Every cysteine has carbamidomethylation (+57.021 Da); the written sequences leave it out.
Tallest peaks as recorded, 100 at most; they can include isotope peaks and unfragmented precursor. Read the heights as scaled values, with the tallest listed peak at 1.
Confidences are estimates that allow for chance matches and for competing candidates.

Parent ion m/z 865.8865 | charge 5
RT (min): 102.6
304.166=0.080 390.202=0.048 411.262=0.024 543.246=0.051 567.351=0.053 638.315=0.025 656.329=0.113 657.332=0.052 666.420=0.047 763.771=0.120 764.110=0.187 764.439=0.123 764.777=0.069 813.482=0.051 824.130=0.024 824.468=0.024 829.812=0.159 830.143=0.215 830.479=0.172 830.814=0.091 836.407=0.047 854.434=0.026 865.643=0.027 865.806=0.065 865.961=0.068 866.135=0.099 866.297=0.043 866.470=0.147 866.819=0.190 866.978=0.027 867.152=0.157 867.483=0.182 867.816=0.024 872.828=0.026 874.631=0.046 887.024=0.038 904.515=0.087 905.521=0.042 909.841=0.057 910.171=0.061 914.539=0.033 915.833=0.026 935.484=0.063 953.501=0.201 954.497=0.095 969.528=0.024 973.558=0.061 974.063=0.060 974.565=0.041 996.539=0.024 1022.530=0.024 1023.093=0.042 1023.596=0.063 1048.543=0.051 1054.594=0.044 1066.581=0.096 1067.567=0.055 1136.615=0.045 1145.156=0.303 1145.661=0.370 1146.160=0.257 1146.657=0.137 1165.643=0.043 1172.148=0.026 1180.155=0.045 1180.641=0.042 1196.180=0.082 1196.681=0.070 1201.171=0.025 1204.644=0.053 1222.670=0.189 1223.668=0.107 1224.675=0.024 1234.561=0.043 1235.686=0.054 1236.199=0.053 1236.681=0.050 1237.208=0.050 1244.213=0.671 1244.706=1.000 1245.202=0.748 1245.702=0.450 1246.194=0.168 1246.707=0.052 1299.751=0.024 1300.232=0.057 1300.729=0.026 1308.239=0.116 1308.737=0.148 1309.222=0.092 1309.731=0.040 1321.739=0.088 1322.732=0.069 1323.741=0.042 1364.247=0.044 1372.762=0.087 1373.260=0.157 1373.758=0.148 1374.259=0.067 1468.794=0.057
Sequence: GIGDEALPTVLVGVFIEQPTPFVSLFFQRLLRLHYPQK (prob. 99%)
Modifications: none; Chemical formula: C206H318N50O52; Theoretical neutral mass: 4324.3776 Da; Error: +4.3 ppm; Neutral mass: 4324.396 Da; Residues whose order the peaks leave open: G1-A6, P8-T9, P19-T20, P21-F22, S24-K38
Marked peaks:
304.166	GVF internal
390.202	FIE internal
411.262	LPTV internal
543.246	b6
567.351	PTVLVG internal
638.315	b7-18
656.329	b7
657.332	b7+i
763.771	y18^3
764.110	y18^3+i
764.439	y18^3+2i
764.777	y18^3+3i
829.812	y20^3
830.143	y20^3+i
830.479	y20^3+2i
830.814	y20^3+3i
836.407	b9-18
854.434	b9
935.484	b10-18
953.501	b10
954.497	b10+i
973.558	y15^2
974.063	y15^2+i
974.565	y15^2+2i
1023.093	y16^2
1023.596	y16^2+i
1066.581	b11
1145.156	y18^2
1145.661	y18^2+i
1146.160	y18^2+2i
1146.657	y18^2+3i
1165.643	b12
1204.644	b13-18
1222.670	b13
1223.668	b13+i
1224.675	b13+2i
1235.686	y20-17^2
1244.213	y20^2
1244.706	y20^2+i
1245.202	y20^2+2i
1245.702	y20^2+3i
1308.239	y21^2
1308.737	y21^2+i
1321.739	b14
1322.732	b14+i
1323.741	b14+2i
1364.247	y22-17^2
1372.762	y22^2
1373.260	y22^2+i
1373.758	y22^2+2i
1374.259	y22^2+3i
1468.794	b15

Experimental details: In terms of species, the sample is from Homo sapiens. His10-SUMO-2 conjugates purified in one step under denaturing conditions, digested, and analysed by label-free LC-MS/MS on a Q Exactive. Sample details: strain: U2OS; treatment: hydroxyurea; time: 2 h; extract: His10-SUMO-2 conjugate purification (denaturing). Peptides were produced with trypsin as the protease. Frag. method: HCD.